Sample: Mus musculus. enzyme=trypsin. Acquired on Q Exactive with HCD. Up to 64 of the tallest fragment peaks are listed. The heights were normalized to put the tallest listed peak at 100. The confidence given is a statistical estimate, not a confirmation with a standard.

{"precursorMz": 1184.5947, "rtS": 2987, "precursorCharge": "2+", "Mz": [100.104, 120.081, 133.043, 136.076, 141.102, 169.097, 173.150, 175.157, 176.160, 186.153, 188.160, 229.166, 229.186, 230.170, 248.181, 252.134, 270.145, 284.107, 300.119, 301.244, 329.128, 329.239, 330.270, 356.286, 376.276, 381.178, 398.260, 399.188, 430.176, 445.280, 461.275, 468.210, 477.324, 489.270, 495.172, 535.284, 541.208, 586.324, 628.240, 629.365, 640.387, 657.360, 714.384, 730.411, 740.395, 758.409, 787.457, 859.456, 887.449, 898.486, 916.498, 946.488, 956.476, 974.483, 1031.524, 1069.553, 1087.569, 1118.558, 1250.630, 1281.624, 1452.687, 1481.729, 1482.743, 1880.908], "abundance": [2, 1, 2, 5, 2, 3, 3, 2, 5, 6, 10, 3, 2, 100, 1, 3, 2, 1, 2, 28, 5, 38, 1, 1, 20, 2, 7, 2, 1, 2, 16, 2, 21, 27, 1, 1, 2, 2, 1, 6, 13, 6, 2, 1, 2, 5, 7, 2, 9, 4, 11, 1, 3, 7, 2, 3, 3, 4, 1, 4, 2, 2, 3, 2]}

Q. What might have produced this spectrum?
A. (tmt)-VC(cam)PATESIYSDEFYTK(tmt) (confidence 99%)

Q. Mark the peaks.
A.
- y1, 376.28
- y2, 477.32
- y3, 640.39
- y4, 787.46
- y5, 916.50
- y6, 1031.52
- y7, 1118.56
- y8, 1281.62
- y10, 1481.73
- b1, 329.24
- b2, 489.27
- b3, 586.32
- b4, 657.36
- b5, 758.41
- b6, 887.45
- b7, 974.48
- b8, 1087.57
- b9, 1250.63
- b11, 1452.69
- y5-H2O, 898.49
- b5-H2O, 740.40
- b7-H2O, 956.48
- b8-H2O, 1069.55
- a1, 301.24
- a2, 461.28
- a4, 629.37
- a5, 730.41
- a6, 859.46
- a7, 946.49
- int(PA-CO), 141.10
- int(PA), 169.10
- int(PAT-H2O), 252.13
- int(PAT), 270.15
- int(C(cam)PA), 329.13
- int(PATE), 399.19
- int(C(cam)PAT), 430.18
- int(YSDE), 495.17
- immonium F, 120.08
- immonium C(cam), 133.04
- immonium Y, 136.08
- whole tag, 230.17
- y10 13C, 1482.74